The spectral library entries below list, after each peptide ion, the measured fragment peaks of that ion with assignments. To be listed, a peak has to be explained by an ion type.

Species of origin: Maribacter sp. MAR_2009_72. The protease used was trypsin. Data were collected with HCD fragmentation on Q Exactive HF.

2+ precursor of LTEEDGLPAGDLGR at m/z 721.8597
102.055 5 imm. E
175.119 8 y(1)
187.143 7 a(2)
197.128 12 b(2)-H2O
203.102 3 TE-CO internal
213.086 3 TE-H2O internal
215.139 9 b(2)
231.097 5 TE internal
232.140 4 y(2)
241.082 5 EE-H2O internal
259.092 3 EE internal
286.139 3 DGL internal
326.169 6 b(3)-H2O
343.186 3 y(7)(2+)
345.223 13 y(3)
360.138 4 TEE internal
475.165 3 TEED internal
517.275 3 y(5)
588.308 3 y(6)
627.261 6 b(6)-H2O
685.361 100 y(7)
740.342 3 b(7)-H2O
798.447 3 y(8)
855.463 22 y(9)
970.487 15 y(10)
1099.532 7 y(11)
1210.562 2 y(12)-H2O
1228.578 7 y(12)
Conf.: secure

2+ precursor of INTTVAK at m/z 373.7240
72.081 2 imm. V
84.081 5 imm. K-NH3
86.097 100 imm. L/I
129.102 6 y(1)-H2O
130.086 4 y(1)-NH3
147.113 6 y(1)
200.139 4 a(2)
211.108 2 b(2)-NH3
216.099 2 NT internal
218.149 8 y(2)
228.134 4 b(2)
284.162 2 TTV-H2O internal
302.173 2 TTV internal
317.218 5 y(3)
418.265 4 y(4)
519.314 9 y(5)
615.349 3 y(6)-H2O
616.334 5 y(6)-NH3
633.356 9 y(6)
Conf.: secure

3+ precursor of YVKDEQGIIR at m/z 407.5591
86.097 69 imm. L/I
101.071 5 imm. Q
102.055 6 imm. E
136.076 100 imm. Y
175.119 34 y(1)
235.144 32 a(2)
263.139 4 b(2)
271.175 4 y(2)-NH3
288.203 26 y(2)
401.287 7 y(3)
458.308 36 y(4)
471.256 17 y(8)-NH3(2+)
479.769 15 y(8)(2+)
520.787 6 y(9)-NH3(2+)
529.299 4 y(9)(2+)
569.342 6 y(5)-NH3
635.307 4 b(5)
715.404 7 y(6)
813.416 11 y(7)-NH3
830.434 17 y(7)
Conf.: secure